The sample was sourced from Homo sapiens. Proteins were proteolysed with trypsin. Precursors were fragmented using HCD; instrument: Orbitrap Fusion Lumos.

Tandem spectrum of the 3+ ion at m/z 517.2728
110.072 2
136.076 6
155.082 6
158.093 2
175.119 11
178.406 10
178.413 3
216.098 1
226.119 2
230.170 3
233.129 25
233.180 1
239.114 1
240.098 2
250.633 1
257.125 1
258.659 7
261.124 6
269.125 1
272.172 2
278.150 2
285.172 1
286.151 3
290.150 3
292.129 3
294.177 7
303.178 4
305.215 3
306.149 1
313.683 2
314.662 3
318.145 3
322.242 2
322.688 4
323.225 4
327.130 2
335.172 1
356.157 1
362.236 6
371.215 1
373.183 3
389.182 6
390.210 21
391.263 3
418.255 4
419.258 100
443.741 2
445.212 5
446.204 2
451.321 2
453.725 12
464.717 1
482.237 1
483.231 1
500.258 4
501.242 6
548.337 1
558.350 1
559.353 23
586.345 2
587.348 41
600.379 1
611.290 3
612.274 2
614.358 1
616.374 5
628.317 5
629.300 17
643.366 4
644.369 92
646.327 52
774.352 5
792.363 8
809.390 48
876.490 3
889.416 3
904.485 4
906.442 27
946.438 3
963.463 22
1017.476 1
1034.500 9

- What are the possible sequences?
  [+304.2071]-GGPAGPYQQSQR
Match confidence: 0.99
Runners-up: n/a

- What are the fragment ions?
  - imm Y, 136.076
- int. GP, 155.082
- y1-NH3, 158.093
- y1, 175.119
- int. QS, 216.098
- int. GPA, 226.119
- int. PY-CO, 233.129
- y4-H2O(2+), 250.633
- int. QQ, 257.125
- int. PY, 261.124
- y2-NH3, 286.151
- int. YQ, 292.129
- y2, 303.178
- whole tag, 305.215
- y5-H2O(2+), 314.662
- int. GPY, 318.145
- b1, 362.236
- y3-NH3, 373.183
- int. PYQ, 389.182
- y3, 390.210
- a2, 391.263
- b2, 419.258
- y7-NH3(2+), 445.212
- int. GPYQ, 446.204
- y7(2+), 453.725
- y8(2+), 482.237
- y4-H2O, 500.258
- y4-NH3, 501.242
- a4, 559.353
- b4, 587.348
- a5, 616.374
- y5-H2O, 628.317
- y5-NH3, 629.300
- b5, 644.369
- y5, 646.327
- y6-NH3, 792.363
- y6, 809.390
- a7, 876.490
- y7-NH3, 889.416
- b7, 904.485
- y7, 906.442
- y8-NH3, 946.438
- y8, 963.463
- y9-NH3, 1017.476
- y9, 1034.500

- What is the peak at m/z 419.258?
  At m/z 419.258 the ion is b2, which denotes the first 2 residues (GG), charge 1+.

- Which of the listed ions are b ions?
  b1, b2, b4, b5 and b7.